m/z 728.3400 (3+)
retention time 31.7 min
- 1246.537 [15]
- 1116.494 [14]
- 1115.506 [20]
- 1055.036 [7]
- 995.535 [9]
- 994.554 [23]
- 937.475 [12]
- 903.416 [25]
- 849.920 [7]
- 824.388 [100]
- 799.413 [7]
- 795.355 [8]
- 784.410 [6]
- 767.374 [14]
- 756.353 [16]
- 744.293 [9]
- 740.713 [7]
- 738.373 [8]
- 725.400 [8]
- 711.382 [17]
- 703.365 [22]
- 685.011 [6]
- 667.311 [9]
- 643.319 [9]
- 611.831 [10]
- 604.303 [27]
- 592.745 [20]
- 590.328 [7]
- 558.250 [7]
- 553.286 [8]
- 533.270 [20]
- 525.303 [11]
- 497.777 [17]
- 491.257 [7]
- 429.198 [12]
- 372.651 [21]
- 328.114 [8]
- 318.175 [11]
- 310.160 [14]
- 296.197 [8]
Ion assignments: 318.175 y4, 533.270 y6 +SQ, 604.303 y7 +A, 767.374 y8 +Y, 824.388 y9 +G, 937.475 y10 +I, 756.353 b4, 903.416 b5 +F, 1115.506 b7 +PD, 558.250 b7²⁺, 1246.537 b8 +M
Likeliest peptide: WSK[Biotin]QFPDMIGYASQGGGK (prob. 60%) / none of these (prob. 40%)

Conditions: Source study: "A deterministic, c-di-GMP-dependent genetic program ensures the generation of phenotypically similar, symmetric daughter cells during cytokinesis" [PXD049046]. The origin of the sample is Myxococcus xanthus. The sample: material: cells; treatment: biotin 100 µM and cephalexin 35 µg/ml; time: 4 h; medium: 1% CTT liquid medium; extract: streptavidin enrichment of biotinylated proteins, on-bead tryptic digest. Protease for the digest: trypsin. Note that the data were acquired on Orbitrap Exploris 480 with HCD fragmentation.